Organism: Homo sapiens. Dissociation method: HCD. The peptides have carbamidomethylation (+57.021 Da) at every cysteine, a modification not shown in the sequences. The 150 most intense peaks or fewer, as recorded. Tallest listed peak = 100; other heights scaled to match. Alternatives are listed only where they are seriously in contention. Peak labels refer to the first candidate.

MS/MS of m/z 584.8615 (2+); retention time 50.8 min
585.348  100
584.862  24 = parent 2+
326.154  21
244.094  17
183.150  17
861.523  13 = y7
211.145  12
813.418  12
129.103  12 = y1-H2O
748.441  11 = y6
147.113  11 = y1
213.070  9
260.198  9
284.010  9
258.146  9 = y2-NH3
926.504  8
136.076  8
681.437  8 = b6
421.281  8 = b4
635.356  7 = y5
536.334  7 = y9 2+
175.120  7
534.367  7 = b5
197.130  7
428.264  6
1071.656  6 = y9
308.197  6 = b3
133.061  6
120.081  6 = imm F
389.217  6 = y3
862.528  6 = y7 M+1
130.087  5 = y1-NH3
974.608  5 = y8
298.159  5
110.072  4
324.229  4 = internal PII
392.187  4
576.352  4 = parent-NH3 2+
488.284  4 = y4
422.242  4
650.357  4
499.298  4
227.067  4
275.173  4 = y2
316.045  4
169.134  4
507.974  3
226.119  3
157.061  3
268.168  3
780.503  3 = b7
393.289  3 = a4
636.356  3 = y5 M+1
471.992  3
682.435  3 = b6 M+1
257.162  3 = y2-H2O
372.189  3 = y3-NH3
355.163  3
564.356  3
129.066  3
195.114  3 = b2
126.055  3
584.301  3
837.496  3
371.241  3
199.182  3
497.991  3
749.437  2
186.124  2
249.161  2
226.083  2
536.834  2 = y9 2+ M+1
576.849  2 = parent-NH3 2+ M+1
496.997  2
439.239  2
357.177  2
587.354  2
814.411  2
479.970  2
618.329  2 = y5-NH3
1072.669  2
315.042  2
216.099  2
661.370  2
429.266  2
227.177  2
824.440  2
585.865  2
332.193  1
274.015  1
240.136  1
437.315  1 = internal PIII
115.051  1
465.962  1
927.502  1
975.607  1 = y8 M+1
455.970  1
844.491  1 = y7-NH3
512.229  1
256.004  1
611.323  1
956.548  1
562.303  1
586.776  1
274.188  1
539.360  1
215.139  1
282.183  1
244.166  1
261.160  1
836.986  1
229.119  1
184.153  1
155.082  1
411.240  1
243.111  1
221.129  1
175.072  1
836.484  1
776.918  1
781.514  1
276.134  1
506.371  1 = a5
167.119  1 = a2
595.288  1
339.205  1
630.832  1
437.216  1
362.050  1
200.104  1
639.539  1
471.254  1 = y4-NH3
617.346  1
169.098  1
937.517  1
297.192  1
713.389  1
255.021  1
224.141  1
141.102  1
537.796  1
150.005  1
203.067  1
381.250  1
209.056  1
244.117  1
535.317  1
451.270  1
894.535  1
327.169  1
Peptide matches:
1) PPIIIFVNQK: 99%
Mods: none
Precursor mass error: +5.9 ppm
Protein: Probable ATP-dependent RNA helicase DDX23 (DDX23, Q9BUQ8)
Protein positions: 665-674